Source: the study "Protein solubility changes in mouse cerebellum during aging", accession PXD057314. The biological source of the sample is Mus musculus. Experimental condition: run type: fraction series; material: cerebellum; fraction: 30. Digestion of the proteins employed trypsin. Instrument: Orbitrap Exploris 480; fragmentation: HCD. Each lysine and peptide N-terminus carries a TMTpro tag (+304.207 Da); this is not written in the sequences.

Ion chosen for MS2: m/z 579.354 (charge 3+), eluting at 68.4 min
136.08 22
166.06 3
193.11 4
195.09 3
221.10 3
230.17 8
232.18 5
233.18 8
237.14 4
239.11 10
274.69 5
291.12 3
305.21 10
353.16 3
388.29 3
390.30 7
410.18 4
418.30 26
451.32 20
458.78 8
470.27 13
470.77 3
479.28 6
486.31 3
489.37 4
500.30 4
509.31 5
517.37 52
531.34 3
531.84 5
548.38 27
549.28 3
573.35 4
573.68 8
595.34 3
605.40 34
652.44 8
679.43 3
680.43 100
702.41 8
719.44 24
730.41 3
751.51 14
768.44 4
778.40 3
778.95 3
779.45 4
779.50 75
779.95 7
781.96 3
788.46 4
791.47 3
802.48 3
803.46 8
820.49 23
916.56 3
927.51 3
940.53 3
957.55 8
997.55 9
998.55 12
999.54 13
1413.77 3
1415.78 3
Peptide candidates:
- LVYVHTNGPK 99%
Modified residues: only the fixed ones
Theoretical neutral mass: 1735.0278 Da
Matched intensity: 81%
Bonds covered: 9 of 9
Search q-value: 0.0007
Precursor neutral mass: 1735.040 Da
Residues the ladder does not order: none
Annotated peaks: 680.43 is b3+, 779.50 is b4+, 517.37 is b2+, 605.40 is y3+, 548.38 is y2+, 418.30 is b1+, 719.44 is y4+, 820.49 is y5+, 136.08 is imm. Y, 451.32 is y1+, 751.51 is a4+, 470.27 is y6-H2O++, 305.21 is tag ion, 239.11 is int. HT, 458.78 is b5++, 803.46 is y5-NH3+, 652.44 is a3+, 573.68 is parent-NH3+++, 957.55 is y6+, 702.41 is y4-NH3+, 390.30 is a1+, 479.28 is y6++, 274.69 is y2++, 509.31 is b6++, 489.37 is a2+, 237.14 is int. VH, 500.30 is b6-H2O++, 410.18 is int. HTNG, 573.35 is parent-H2O+++, 221.10 is int. HT-H2O, 353.16 is int. HTN, 470.77 is y6-NH3++, 916.56 is b5+, 802.48 is y5-H2O+, 940.53 is y6-NH3+